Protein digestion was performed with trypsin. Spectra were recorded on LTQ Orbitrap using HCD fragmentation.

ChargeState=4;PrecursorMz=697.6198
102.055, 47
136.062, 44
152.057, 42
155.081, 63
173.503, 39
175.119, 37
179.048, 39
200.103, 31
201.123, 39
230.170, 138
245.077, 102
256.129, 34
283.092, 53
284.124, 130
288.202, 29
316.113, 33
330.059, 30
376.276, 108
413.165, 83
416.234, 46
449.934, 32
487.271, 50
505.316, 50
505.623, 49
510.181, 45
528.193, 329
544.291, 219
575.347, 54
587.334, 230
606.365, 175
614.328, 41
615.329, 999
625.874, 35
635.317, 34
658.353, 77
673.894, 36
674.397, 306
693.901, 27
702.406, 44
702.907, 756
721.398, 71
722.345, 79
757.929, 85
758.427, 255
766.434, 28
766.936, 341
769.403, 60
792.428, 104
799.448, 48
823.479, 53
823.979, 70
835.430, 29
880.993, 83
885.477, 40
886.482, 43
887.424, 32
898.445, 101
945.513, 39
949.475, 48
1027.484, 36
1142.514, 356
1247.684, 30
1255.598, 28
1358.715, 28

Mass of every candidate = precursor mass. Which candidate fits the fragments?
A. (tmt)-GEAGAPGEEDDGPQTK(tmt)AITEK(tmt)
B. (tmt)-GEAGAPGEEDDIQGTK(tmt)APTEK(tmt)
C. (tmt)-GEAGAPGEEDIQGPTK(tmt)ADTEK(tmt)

Option C. In terms of matched b and y ions, the counts are 14 for A, 14 for B and 23 for C.

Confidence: 99%
Fragment matches: 376.276 y_1 | 505.316 y_2 | 606.365 y_3 | 721.398 y_4 | 792.428 y_5 | 575.347 y_6^2 | 625.874 y_7^2 | 674.397 y_8^2 | 449.934 y_8^3 | 702.907 y_9^2 | 766.936 y_10^2 | 823.479 y_11^2 | 880.993 y_12^2 | 945.513 y_13^2 | 416.234 b_2 | 487.271 b_3 | 544.291 b_4 | 615.329 b_5 | 769.403 b_7 | 898.445 b_8 | 1027.484 b_9 | 1142.514 b_10 | 1255.598 b_11 | 693.901 y_9-H2O^2 | 757.929 y_10-H2O^2 | 758.427 y_10-NH3^2 | 587.334 a_5 | 155.081 internal PG | 200.103 internal AGA | 245.077 internal ED | 256.129 internal GPT | 284.124 internal PGE | 316.113 internal GEE | 413.165 internal PGEE | 528.193 internal PGEED | 102.055 immonium E | 230.170 tag ion | 823.979 y_11^2 13C